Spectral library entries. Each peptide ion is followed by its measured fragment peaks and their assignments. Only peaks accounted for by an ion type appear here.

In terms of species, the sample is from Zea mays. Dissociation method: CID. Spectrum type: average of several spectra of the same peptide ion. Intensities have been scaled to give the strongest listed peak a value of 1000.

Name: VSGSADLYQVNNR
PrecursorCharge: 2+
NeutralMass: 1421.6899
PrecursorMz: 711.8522
mz_values: [1021.49, 906.47, 502.26, 1092.53, 517.22, 403.20, 662.31, 1236.58, 703.33, 702.84, 612.28, 1179.56, 775.35, 921.42, 1323.61, 653.80, 653.30]
intensity_values: [1000, 718, 685, 518, 461, 430, 421, 403, 317, 294, 282, 264, 250, 221, 215, 196, 162]
assignment: ["y8", "y7", "y4", "y9", "b6", "y3", "y12^2", "y11", "parent-NH3^2", "parent-H2O^2", "b7-H2O", "y10", "b8-H2O", "b9", "y12", "y12-H2O^2 iso1", "y12-H2O^2"]
How sure: 0.99